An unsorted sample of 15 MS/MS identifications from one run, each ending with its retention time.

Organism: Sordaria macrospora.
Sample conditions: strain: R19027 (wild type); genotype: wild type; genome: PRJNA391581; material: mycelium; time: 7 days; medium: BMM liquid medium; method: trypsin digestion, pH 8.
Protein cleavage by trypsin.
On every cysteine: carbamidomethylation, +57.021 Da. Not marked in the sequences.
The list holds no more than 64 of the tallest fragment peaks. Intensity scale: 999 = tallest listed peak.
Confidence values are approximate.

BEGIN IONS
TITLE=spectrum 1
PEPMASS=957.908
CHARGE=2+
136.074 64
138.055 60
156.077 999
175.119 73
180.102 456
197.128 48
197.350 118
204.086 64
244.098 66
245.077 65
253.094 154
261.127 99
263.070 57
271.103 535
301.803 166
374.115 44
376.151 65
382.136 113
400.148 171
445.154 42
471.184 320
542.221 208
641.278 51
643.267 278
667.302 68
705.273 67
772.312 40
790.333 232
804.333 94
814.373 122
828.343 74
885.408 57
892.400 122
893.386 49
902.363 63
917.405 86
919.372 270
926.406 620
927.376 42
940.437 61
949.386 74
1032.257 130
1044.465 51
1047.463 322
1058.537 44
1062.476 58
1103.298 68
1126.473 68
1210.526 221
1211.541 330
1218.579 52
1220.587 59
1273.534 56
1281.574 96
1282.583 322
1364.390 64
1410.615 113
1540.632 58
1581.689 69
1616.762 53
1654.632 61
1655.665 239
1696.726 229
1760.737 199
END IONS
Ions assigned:
156.077  y1 +H
271.103  y2 +D
400.148  y3 +E
471.184  y4 +A
542.221  y5 +A
643.267  y6 +T
790.333  y7 +F
919.372  y8 +E
1047.463  y9 +K
1210.526  y10 +Y
1281.574  y11 +A
1410.615  y12 +E
261.127  b2 +LM(ox)
376.151  b3 +D
705.273  b6 +EEA
253.094  y2-H2O
382.136  y3-H2O
772.312  y7-H2O
197.128  b2-CH4SO
641.278  b6-CH4SO
949.386  precursor-NH3^2
245.077  int. DE
263.070  int. M(ox)D
445.154  int. DEEA
136.074  imm Y
Assignment: LM(ox)DEEAYKEFTAAEDH
Match probability: 99%
Recorded at 43.6 min

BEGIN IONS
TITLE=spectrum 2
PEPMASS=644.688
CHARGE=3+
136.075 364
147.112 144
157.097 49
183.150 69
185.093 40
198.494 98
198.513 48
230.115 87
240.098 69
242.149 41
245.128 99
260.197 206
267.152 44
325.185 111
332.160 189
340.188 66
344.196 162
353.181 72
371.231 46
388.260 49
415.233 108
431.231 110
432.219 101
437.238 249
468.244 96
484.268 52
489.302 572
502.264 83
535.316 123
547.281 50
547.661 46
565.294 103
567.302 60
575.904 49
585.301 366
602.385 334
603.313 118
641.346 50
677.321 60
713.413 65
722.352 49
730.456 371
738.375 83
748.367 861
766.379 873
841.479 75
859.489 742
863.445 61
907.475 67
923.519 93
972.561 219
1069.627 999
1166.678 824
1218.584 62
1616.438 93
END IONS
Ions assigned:
147.112  y1 +K
260.197  y2 +L
388.260  y3 +Q
489.302  y4 +T
602.385  y5 +I
730.456  y6 +Q
859.489  y7 +E
972.561  y8 +L
1069.627  y9 +P
535.316  y9^2
1166.678  y10 +P
185.093  b2 +SP
332.160  b3 +F
431.231  b4 +V
502.264  b5 +A
603.313  b6 +T
766.379  b7 +Y
863.445  b8 +P
371.231  y3-NH3
713.413  y6-NH3
841.479  y7-H2O
585.301  b6-H2O
748.367  b7-H2O
157.097  a2
230.115  int. TQ
242.149  int. QI
245.128  int. PF
340.188  int. PLE
344.196  int. PFV
415.233  int. PFVA
437.238  int. PPLE
468.244  int. PLEQ
565.294  int. PPLEQ
136.075  imm Y
Assignment: SPFVATYPPLEQITQLK
Match probability: 99%
Recorded at 81.7 min

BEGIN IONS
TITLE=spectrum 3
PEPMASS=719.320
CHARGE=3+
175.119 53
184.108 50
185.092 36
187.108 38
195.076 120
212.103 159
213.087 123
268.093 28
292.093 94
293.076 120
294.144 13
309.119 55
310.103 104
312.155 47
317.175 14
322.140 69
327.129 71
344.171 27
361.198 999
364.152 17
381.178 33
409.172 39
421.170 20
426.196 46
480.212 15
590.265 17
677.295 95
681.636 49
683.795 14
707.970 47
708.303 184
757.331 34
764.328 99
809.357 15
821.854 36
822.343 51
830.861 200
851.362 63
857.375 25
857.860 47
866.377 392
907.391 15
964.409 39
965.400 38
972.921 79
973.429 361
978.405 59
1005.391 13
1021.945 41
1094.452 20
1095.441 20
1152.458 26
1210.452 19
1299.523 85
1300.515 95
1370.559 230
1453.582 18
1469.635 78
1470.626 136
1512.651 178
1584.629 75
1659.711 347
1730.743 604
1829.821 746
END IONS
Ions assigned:
175.119  y1 +R
361.198  y2 +W
590.265  y4 +ND
677.295  y5 +S
764.328  y6 +S
851.362  y7 +S
965.400  y8 +N
1094.452  y9 +E
1512.651  y12 +FRD
1659.711  y13 +F
1730.743  y14 +A
1829.821  y15 +V
972.921  y16^2 +D
212.103  b2 +NP
327.129  b3 +D
426.196  b4 +V
344.171  y2-NH3
821.854  y13-NH3^2
857.375  y14-NH3^2
964.409  y16-NH3^2
195.076  b2-NH3
309.119  b3-H2O
310.103  b3-NH3
409.172  b4-NH3
480.212  b5-NH3
184.108  a2
185.092  int. PD-CO
213.087  int. PD
312.155  int. PDV
Assignment: NPDVAFFRDENSSSNDWR
Match probability: 99%
Recorded at 49.4 min

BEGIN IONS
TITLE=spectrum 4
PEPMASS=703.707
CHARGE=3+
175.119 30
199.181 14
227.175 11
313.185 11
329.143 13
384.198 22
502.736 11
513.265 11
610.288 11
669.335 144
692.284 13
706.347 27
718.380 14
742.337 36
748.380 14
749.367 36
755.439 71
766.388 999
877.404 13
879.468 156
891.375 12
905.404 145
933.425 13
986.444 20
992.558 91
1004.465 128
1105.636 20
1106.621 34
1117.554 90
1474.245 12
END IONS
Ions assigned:
175.119  y1 +R
669.335  y5
766.388  y6 +P
879.468  y7 +L
992.558  y8 +L
1105.636  y9 +L
313.185  b3 +IAQ
513.265  b5 +EA
742.337  b8 +GGD
905.404  b9 +Y
1004.465  b10 +V
1117.554  b11 +L
748.380  y6-H2O
749.367  y6-NH3
610.288  b7-NH3
986.444  b10-H2O
877.404  a9
199.181  int. LL-CO
227.175  int. LL
329.143  int. AQE
Assignment: IAQEAGGDYVLLLPPSYFR
Match probability: 99%
Recorded at 89.1 min

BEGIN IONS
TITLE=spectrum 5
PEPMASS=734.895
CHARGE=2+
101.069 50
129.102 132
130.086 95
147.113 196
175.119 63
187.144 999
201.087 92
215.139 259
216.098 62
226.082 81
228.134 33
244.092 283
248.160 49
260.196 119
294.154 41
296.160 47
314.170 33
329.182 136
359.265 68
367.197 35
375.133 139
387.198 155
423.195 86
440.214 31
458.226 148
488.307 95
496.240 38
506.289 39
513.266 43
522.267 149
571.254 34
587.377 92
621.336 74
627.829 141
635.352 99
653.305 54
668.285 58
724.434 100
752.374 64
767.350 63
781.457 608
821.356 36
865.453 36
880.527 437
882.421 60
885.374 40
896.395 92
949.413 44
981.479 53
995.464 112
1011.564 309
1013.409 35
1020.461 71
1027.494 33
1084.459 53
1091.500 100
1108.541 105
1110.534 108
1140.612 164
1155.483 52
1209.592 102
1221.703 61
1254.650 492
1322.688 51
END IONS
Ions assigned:
147.113  y1 +K
260.196  y2 +L
359.265  y3 +V
488.307  y4 +E
587.377  y5 +V
724.434  y6 +H
781.457  y7 +G
880.527  y8 +V
1011.564  y9 +M
506.289  y9^2
1140.612  y10 +E
1254.650  y11 +N
627.829  y11^2
215.139  b2 +TI
329.182  b3 +N
458.226  b4 +E
882.421  b8
981.479  b9 +V
1110.534  b10 +E
1209.592  b11 +V
1322.688  b12 +L
129.102  y1-H2O
130.086  y1-NH3
440.214  b4-H2O
571.254  b5-H2O
187.144  a2
216.098  int. NE-CO
226.082  int. NE-H2O
228.134  int. IN
244.092  int. NE
294.154  int. VGH
375.133  int. NEM
Assignment: TINEMVGHVEVLK
Match probability: 99%
Recorded at 43.8 min

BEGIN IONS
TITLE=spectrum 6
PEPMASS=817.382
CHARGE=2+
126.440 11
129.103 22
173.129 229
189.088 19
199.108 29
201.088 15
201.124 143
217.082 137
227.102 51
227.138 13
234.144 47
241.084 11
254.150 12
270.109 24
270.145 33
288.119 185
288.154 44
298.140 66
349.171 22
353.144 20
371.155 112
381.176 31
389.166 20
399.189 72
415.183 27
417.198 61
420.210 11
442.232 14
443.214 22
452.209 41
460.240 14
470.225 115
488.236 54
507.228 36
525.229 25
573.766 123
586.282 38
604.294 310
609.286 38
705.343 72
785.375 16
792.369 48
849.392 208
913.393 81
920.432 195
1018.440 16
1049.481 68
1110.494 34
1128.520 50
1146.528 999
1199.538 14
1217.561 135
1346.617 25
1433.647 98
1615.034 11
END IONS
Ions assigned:
234.144  y2 +SK
349.171  y3 +D
420.210  y4 +A
604.294  y6 +PS
705.343  y7 +T
792.369  y8 +S
849.392  y9 +G
920.432  y10 +A
1049.481  y11 +E
1146.528  y12 +P
573.766  y12^2
1217.561  y13 +A
609.286  y13^2
1346.617  y14 +E
1433.647  y15 +S
201.124  b2 +TV
288.154  b3 +S
417.198  b4 +E
488.236  b5 +A
785.375  b8 +PEA
129.103  y1-H2O
586.282  y6-H2O
452.209  y10-NH3^2
1128.520  y12-H2O
1199.538  y13-H2O
270.145  b3-H2O
399.189  b4-H2O
470.225  b5-H2O
173.129  a2
460.240  a5
189.088  int. ST
199.108  int. TP
201.088  int. EA
217.082  int. SE
227.102  int. PE
270.109  int. SEA-H2O
288.119  int. SEA
298.140  int. EAP
371.155  int. PSAD
Assignment: TVSEAPEAGSTPSADSK
Match probability: 99%
Recorded at 14.5 min

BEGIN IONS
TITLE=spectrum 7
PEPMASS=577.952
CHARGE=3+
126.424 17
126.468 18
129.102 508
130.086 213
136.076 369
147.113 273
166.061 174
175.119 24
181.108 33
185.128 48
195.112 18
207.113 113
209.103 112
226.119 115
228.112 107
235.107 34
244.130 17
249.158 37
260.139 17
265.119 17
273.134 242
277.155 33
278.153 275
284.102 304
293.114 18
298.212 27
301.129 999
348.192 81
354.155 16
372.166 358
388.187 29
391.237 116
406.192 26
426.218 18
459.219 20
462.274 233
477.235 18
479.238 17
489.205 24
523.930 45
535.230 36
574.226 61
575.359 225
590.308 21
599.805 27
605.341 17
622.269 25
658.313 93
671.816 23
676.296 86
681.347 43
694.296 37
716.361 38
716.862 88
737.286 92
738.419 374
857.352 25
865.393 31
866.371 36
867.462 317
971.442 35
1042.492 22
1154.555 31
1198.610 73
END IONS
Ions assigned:
147.113  y1 +K
278.153  y2 +M
391.237  y3 +L
462.274  y4 +A
575.359  y5 +L
738.419  y6 +Y
867.462  y7 +E
716.361  y12^2
301.129  b2 +YH
372.166  b3 +A
535.230  b4 +Y
737.286  b6 +SD
129.102  y1-H2O
130.086  y1-NH3
590.308  y10-H2O^2
354.155  b3-H2O
489.205  b8-NH3^2
273.134  a2
181.108  int. HA-CO
185.128  int. LA
207.113  int. AY-CO
209.103  int. HA
235.107  int. AY
244.130  int. DK
249.158  int. YL-CO
265.119  int. EY-CO
277.155  int. YL
293.114  int. EY
298.212  int. LAL
348.192  int. YLA
477.235  int. EYLA
136.076  imm Y
Assignment: YHAYSDKEYLALMK
Match probability: 99%
Recorded at 37.8 min

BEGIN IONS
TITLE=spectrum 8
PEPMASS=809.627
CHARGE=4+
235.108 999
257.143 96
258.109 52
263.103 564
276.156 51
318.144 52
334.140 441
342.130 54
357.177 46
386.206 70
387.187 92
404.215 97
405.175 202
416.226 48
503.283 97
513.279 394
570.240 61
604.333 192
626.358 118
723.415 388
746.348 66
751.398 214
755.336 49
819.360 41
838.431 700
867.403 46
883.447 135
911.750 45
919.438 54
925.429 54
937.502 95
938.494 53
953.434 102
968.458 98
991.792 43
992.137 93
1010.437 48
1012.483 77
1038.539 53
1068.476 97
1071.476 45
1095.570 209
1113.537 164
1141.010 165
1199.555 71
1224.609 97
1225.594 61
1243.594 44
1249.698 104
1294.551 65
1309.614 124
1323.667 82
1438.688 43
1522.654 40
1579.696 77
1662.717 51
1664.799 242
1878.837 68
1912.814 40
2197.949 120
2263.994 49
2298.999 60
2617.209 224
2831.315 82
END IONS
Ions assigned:
276.156  y2 +EK
404.215  y3 +Q
503.283  y4 +V
604.333  y5 +T
751.398  y6 +F
838.431  y7 +S
937.502  y8 +V
1038.539  y9 +T
1095.570  y10 +G
1224.609  y11 +E
1323.667  y12 +V
1438.688  y13 +D
1664.799  y15 +PE
2617.209  y24
2831.315  y26 +VD
991.792  y28^3 +AA
263.103  b2 +DF
334.140  b3 +A
405.175  b4 +A
1068.476  b10
1912.814  b18
2197.949  b21 +VEG
2298.999  b22 +T
1199.555  b23^2 +V
911.750  b26^3 +SFT
386.206  y3-H2O
387.187  y3-NH3
1141.010  b22-H2O^2
235.108  a2
258.109  int. QE
342.130  int. PED
357.177  int. VQE
570.240  int. PEDVE
Assignment: DFAAVDPTHNHASAHPEDVEGTVSFTVQEK
Match probability: 99%
Another precursor seems to contribute: MLNANTQDGVNGVTECPIPPGSR, 3+, precursor 809.72. Ions: y4 416.226, y5 513.279, y6 626.358, y7 723.415, y8 883.447, y9 1012.483, y10 1113.537
Recorded at 49.5 min

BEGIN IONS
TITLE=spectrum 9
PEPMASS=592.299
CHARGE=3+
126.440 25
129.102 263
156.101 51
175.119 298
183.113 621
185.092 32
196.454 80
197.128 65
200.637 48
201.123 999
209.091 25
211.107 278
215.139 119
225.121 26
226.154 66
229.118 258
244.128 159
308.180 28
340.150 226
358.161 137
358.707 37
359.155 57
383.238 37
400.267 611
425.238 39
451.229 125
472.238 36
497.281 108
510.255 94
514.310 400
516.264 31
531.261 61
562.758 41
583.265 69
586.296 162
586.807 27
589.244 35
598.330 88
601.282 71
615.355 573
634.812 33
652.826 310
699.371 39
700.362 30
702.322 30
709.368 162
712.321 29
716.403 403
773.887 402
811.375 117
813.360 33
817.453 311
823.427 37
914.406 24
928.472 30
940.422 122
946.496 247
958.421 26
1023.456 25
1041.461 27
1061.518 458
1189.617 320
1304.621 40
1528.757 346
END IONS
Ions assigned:
175.119  y1 +R
400.267  y3 +PK
200.637  y3^2
514.310  y4 +N
615.355  y5 +T
308.180  y5^2
716.403  y6 +T
358.707  y6^2
817.453  y7 +T
946.496  y8 +E
1061.518  y9 +D
531.261  y9^2
1189.617  y10 +K
652.826  y11^2 +D
709.368  y12^2 +I
773.887  y13^2 +E
516.264  y13^3
823.427  y14^2 +V
229.118  b2 +EV
358.161  b3 +E
383.238  y3-NH3
497.281  y4-NH3
598.330  y5-NH3
699.371  y6-NH3
586.807  y10-NH3^2
700.362  y12-H2O^2
1528.757  y13-H2O
211.107  b2-H2O
340.150  b3-H2O
811.375  b7-H2O
940.422  b8-H2O
1041.461  b9-H2O
201.123  a2
586.296  precursor-H2O^3
226.154  int. PK
244.128  int. DK
359.155  int. DKD
472.238  int. IDKD
Assignment: EVEIDKDETTTNPKR
Match probability: 99%
Recorded at 8.8 min

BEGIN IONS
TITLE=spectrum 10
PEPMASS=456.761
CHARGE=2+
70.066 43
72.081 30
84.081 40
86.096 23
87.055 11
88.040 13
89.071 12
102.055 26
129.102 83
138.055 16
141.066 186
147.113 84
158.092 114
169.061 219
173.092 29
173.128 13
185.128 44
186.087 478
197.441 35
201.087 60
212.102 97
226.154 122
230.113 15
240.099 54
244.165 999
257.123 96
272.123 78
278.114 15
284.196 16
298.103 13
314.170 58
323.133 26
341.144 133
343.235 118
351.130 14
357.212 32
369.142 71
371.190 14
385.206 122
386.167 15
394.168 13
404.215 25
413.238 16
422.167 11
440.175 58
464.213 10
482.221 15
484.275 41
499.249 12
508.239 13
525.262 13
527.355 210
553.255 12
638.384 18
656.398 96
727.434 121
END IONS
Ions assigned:
147.113  y1 +K
244.165  y2 +P
343.235  y3 +V
527.355  y5 +AL
656.398  y6 +E
727.434  y7 +A
186.087  b2 +AN
257.123  b3 +A
386.167  b4 +E
129.102  y1-H2O
226.154  y2-H2O
638.384  y6-H2O
169.061  b2-NH3
240.099  b3-NH3
369.142  b4-NH3
440.175  b5-NH3
158.092  a2
173.092  int. AE-CO
185.128  int. AL
201.087  int. AE
272.123  int. AEA
284.196  int. ALV
314.170  int. EAL
385.206  int. AEAL
413.238  int. EALV
70.066  imm P
72.081  imm V
84.081  imm K-NH3
86.096  imm L/I
87.055  imm N
102.055  imm E
Assignment: ANAEALVPK
Match probability: 99%
Recorded at 21.7 min

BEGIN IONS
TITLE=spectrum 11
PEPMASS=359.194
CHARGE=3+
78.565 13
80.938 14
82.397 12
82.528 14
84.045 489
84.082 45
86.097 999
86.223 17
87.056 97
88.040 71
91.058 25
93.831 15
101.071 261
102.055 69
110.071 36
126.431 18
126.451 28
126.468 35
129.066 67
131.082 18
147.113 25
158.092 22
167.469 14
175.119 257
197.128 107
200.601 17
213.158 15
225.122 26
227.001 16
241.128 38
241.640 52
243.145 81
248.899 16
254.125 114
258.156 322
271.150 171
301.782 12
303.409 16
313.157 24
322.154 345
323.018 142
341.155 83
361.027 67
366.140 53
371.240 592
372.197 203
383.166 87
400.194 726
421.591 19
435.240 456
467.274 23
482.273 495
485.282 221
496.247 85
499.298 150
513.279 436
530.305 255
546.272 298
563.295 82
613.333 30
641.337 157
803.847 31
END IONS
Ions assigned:
175.119  y1 +R
322.154  y2 +M(ox)
435.240  y3 +I
563.295  y4 +Q
271.150  b2 +NR
400.194  b3 +E
200.601  b3^2
513.279  b4 +L
641.337  b5 +Q
158.092  y1-NH3
258.156  y2-CH4SO
371.240  y3-CH4SO
499.298  y4-CH4SO
546.272  y4-NH3
254.125  b2-NH3
383.166  b3-NH3
496.247  b4-NH3
87.056  a1
372.197  a3
485.282  a4
84.045  imm E-H2O
86.097  imm L/I
101.071  imm Q
102.055  imm E
Assignment: NRELQIM(ox)R
Match probability: 99%
Recorded at 8.6 min

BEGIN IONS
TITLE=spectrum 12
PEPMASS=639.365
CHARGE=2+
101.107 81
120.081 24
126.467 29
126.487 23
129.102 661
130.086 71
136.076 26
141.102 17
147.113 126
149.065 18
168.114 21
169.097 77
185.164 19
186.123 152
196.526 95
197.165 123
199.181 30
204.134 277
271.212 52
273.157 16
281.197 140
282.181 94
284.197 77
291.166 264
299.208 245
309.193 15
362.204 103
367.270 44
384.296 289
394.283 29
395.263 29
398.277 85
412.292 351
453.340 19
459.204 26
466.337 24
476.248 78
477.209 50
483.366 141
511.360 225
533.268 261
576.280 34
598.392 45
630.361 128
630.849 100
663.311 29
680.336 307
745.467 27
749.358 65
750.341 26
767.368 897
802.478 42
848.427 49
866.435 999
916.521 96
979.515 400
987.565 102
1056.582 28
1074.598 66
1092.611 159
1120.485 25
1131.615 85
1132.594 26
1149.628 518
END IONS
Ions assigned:
147.113  y1 +K
204.134  y2 +G
291.166  y3 +S
362.204  y4 +A
476.248  y5 +N
533.268  y6 +G
680.336  y7 +F
767.368  y8 +S
866.435  y9 +V
979.515  y10 +I
1092.611  y11 +L
1149.628  y12 +G
186.123  b2 +KG
299.208  b3 +L
412.292  b4 +I
511.360  b5 +V
598.392  b6 +S
745.467  b7 +F
802.478  b8 +G
916.521  b9 +N
987.565  b10 +A
1074.598  b11 +S
1131.615  b12 +G
129.102  y1-H2O
130.086  y1-NH3
273.157  y3-H2O
663.311  y7-NH3
749.358  y8-H2O
750.341  y8-NH3
848.427  y9-H2O
1132.594  y12-NH3
168.114  b2-H2O
169.097  b2-NH3
281.197  b3-H2O
282.181  b3-NH3
394.283  b4-H2O
395.263  b4-NH3
1056.582  b11-H2O
101.107  a1
271.212  a3
384.296  a4
483.366  a5
630.361  precursor-H2O^2
630.849  precursor-NH3^2
284.197  int. GLI
120.081  imm F
Assignment: KGLIVSFGNASGK
Match probability: 99%
Recorded at 32.1 min

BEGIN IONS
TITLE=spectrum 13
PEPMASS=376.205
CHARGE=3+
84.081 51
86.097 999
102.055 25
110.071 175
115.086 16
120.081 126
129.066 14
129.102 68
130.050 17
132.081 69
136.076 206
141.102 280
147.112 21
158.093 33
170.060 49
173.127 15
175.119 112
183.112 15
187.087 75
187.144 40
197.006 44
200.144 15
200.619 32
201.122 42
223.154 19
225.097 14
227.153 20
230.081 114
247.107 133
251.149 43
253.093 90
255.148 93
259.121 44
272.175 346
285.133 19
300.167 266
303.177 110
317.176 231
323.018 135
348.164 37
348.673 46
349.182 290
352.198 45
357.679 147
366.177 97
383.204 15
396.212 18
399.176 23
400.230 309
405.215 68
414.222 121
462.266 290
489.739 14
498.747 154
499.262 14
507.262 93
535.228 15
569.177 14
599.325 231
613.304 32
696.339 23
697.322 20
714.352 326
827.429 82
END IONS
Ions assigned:
175.119  y1 +R
349.182  y3 +SS
462.266  y4 +I
599.325  y5 +H
714.352  y6 +D
357.679  y6^2
827.429  y7 +I
414.222  y7^2
507.262  y8^2 +W
300.167  b2 +LW
158.093  y1-NH3
696.339  y6-H2O
697.322  y6-NH3
348.673  y6-H2O^2
405.215  y7-H2O^2
498.747  y8-NH3^2
272.175  a2
173.127  int. IS-CO
183.112  int. IS-H2O
201.122  int. IS
223.154  int. HI-CO
225.097  int. DH-CO
251.149  int. HI
253.093  int. DH
366.177  int. IDH
86.097  imm L/I
110.071  imm H
Assignment: LWIDHISSR
Match probability: 99%
Recorded at 39.0 min

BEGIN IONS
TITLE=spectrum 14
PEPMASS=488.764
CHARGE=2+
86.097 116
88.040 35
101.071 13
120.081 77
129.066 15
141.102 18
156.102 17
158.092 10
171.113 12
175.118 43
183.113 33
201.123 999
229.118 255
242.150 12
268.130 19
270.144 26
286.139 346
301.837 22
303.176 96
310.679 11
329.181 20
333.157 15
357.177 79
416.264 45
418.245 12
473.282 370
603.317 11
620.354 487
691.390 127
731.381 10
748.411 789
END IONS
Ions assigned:
175.118  y1 +R
303.176  y3 +GA
416.264  y4 +L
473.282  y5 +G
620.354  y6 +F
310.679  y6^2
691.390  y7 +A
748.411  y8 +G
229.118  b2 +DL
286.139  b3 +G
357.177  b4 +A
158.092  y1-NH3
268.130  b3-H2O
88.040  a1
201.123  a2
329.181  a4
101.071  int. GA-CO
129.066  int. GA
171.113  int. LG
242.150  int. LGA
333.157  int. GAFG
86.097  imm L/I
120.081  imm F
Assignment: DLGAFGLGAR
Match probability: 99%
Recorded at 55.6 min

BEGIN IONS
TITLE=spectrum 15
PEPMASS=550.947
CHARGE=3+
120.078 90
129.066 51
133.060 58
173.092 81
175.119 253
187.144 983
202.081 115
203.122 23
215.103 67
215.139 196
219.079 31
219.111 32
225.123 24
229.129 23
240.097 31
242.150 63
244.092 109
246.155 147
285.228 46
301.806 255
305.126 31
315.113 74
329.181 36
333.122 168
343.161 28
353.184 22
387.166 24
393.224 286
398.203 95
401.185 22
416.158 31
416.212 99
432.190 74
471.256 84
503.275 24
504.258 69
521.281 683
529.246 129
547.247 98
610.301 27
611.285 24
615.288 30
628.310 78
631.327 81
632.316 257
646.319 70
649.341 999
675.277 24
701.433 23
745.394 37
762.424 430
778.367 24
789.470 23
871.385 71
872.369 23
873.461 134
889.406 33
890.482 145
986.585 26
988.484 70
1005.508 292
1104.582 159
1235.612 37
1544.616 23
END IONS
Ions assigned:
175.119  y1 +R
246.155  y2 +A
393.224  y3 +F
521.281  y4 +Q
649.341  y5 +Q
762.424  y6 +L
890.482  y7 +Q
1005.508  y8 +D
1104.582  y9 +V
1235.612  y10 +M
215.139  b2 +TI
329.181  b3 +N
416.212  b4 +S
646.319  b6 +MV
889.406  b8 +DQ
229.129  y2-NH3
504.258  y4-NH3
632.316  y5-NH3
745.394  y6-NH3
873.461  y7-NH3
988.484  y8-NH3
398.203  b4-H2O
529.246  b5-H2O
628.310  b6-H2O
187.144  a2
202.081  int. NS
215.103  int. VD
219.079  int. SM
219.111  int. FA
242.150  int. QL
244.092  int. DQ
315.113  int. NSM-H2O
333.122  int. NSM
343.161  int. VDQ
432.190  int. NSMV
120.078  imm F
Assignment: TINSMVDQLQQFAR
Match probability: 99%
Recorded at 70.5 min